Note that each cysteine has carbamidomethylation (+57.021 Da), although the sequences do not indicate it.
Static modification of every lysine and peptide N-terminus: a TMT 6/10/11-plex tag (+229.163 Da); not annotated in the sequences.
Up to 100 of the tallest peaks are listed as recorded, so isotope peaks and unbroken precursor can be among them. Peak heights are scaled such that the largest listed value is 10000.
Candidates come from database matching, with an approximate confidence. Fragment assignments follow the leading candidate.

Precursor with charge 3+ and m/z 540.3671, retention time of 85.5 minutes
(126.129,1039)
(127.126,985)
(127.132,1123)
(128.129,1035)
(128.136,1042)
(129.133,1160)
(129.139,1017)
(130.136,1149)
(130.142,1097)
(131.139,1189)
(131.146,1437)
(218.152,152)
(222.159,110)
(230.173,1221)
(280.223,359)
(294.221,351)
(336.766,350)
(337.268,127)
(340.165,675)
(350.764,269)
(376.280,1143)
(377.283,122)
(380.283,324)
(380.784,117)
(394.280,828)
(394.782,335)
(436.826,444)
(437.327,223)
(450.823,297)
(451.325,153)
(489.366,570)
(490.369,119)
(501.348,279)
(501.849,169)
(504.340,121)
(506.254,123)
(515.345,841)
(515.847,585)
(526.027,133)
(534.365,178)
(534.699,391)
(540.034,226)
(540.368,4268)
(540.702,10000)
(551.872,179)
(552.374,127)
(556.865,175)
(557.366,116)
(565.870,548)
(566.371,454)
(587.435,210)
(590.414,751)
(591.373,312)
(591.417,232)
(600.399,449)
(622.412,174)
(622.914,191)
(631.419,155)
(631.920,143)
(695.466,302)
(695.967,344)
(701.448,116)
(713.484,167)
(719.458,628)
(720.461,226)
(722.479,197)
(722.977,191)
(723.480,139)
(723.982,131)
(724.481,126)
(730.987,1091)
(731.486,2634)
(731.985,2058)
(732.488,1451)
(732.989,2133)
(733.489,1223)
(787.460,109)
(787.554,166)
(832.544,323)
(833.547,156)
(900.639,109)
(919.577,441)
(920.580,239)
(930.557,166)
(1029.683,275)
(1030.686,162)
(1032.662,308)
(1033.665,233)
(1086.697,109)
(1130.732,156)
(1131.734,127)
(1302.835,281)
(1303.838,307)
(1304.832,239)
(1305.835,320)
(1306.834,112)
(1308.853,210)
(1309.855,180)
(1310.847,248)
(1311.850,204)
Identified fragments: 540.368: prec^3+, 131.146: reporter ion, 230.173: cleaved tag, 131.139: reporter ion, 129.133: reporter ion, 130.136: reporter ion, 376.280: y1, 127.132: reporter ion, 130.142: reporter ion, 128.136: reporter ion, 126.129: reporter ion, 128.129: reporter ion, 129.139: reporter ion, 127.126: reporter ion, 515.345: b5^2+, 394.280: b3^2+, 590.414: y3, 719.458: y4, 515.847: b5^2+ iso1, 489.366: y2, 565.870: b6^2+, 566.371: b6^2+ iso1, 919.577: y6, 294.221: b1^2+, 394.782: b3^2+ iso1, 832.544: y5, 1032.662: y7, 450.823: b4^2+, 1029.683: b5, 350.764: b2^2+, 920.580: y6 iso1, 1033.665: y7 iso1, 591.417: y3 iso1, 720.461: y4 iso1, 587.435: b1, 622.914: b7^2+ iso1, 534.365: prec-H2O^3+, 556.865: b6-H2O^2+, 622.412: b7^2+, 787.554: b3, 1030.686: b5 iso1, 1130.732: b6, 833.547: y5 iso1, 451.325: b4^2+ iso1, 1131.734: b6 iso1, 377.283: y1 iso1, 490.369: y2 iso1, 701.448: y4-H2O, 557.366: b6-H2O^2+ iso1, 900.639: b4
Peptide call: KLSLETLK
How sure: near certain
Could also be: none
Modifications: only the fixed ones | Precursor mass error: +9.7 ppm | Bond coverage: 7 of 7 | Protein: UDP-N-acetylglucosamine--N-acetylmuramyl-(pentapeptide) pyrophosphoryl-undecaprenol N-acetylglucosamine transferase (murG, B8FT56) | Residues: 65-72

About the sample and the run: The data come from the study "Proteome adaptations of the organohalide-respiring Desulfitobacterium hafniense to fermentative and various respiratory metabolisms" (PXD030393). Species of origin: Desulfitobacterium hafniense DCB-2. Experimental condition: strain: DCB-2; material: cells; extract: OFF-Gel peptide fraction; fraction: 11. Proteins were proteolysed with trypsin. Instrument and fragmentation method: Orbitrap Fusion Lumos, HCD.